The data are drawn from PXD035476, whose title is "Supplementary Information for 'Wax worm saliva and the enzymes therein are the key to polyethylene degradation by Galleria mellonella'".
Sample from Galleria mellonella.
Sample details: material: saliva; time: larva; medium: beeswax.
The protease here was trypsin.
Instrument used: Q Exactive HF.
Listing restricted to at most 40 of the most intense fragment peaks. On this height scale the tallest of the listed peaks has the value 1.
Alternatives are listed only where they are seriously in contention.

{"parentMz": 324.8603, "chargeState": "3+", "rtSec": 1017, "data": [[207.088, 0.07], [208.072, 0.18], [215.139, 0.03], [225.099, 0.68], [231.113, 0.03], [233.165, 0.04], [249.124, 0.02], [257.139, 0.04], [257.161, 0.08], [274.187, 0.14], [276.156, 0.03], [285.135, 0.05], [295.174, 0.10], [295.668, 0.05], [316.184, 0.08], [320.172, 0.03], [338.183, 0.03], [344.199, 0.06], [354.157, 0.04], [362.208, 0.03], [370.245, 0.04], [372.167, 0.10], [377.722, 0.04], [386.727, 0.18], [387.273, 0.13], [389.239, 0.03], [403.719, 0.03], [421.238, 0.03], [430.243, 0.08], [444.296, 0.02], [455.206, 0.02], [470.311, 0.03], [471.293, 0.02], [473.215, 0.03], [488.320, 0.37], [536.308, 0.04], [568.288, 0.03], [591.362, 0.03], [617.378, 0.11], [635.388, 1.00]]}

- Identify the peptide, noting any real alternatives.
  ISHFTLVR - 99%

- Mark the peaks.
  y2 +VR at 274.187 | y3 +L at 387.273 | y4 +T at 488.320 | y5 +F at 635.388 | y6++ +H at 386.727 | y7++ +S at 430.243 | b3 +ISH at 338.183 | y2-NH3 at 257.161 | y3-NH3 at 370.245 | y4-H2O at 470.311 | y4-NH3 at 471.293 | y5-H2O at 617.378 | y6-H2O++ at 377.722 | y7-H2O++ at 421.238 | b3-H2O at 320.172 | b5-H2O at 568.288 | int. SH-H2O at 207.088 | int. TL at 215.139 | int. SH at 225.099 | int. FT-H2O at 231.113 | int. FT at 249.124 | int. HF-CO at 257.139 | int. HF at 285.135 | int. FTL-H2O at 344.199 | int. SHF-H2O at 354.157 | int. FTL at 362.208 | int. SHF at 372.167 | int. SHFT at 473.215

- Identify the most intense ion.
  The identity of the m/z 635.388 peak is y5: the last 5 residues (FTLVR), charge 1+.

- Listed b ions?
  b3.